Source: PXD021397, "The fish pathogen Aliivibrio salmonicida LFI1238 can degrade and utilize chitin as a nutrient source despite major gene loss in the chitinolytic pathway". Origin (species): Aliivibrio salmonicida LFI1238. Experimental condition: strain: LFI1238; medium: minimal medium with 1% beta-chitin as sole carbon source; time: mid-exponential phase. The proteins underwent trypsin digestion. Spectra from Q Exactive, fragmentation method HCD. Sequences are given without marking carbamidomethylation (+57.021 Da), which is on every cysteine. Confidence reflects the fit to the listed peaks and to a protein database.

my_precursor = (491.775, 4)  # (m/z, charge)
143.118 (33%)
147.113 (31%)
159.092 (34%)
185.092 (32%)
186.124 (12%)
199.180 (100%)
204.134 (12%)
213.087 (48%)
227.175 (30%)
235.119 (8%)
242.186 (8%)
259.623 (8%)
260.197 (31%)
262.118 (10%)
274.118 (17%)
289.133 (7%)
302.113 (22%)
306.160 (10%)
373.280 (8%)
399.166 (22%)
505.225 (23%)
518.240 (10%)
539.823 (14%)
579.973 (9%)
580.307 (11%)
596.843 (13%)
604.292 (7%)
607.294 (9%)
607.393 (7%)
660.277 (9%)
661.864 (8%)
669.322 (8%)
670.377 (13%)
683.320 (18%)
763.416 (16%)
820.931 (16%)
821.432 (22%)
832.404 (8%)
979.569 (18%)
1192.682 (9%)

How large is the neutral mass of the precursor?
Applying (m/z − 1.00728) × 4 yields 1963.071 Da.

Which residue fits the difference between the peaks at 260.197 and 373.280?
Spacing 113.083 -> leucine or isoleucine (L/I), residue mass 113.084.

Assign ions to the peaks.
147.113 y1 +K
260.197 y2 +L
373.280 y3 +I
607.393 y5 +PH
979.569 y8 +SER
539.823 y9 2+ +V
1192.682 y10 +N
596.843 y10 2+
670.377 y11 2+ +F
763.416 y12 2+ +W
820.931 y13 2+ +D
579.973 y14 3+ +P
227.175 b2 +IL
242.186 y2-H2O
661.864 y11-NH3 2+
199.180 a2
185.092 int PD-CO
213.087 int PD
235.119 int PH
262.118 int FN
274.118 int DW-CO
302.113 int DW
399.166 int PDW
660.277 int PDWFN
159.092 immonium W
580.307 y14 3+ isotope
821.432 y13 2+ isotope

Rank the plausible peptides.
ILPDWFNVSERPHILK, 99%

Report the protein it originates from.
Protein PmbA (Protein TldE) (pmbA, B6EM96), residues 281 to 296.

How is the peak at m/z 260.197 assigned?
m/z 260.197 = y2; the last 2 residues (LK), charge 1+.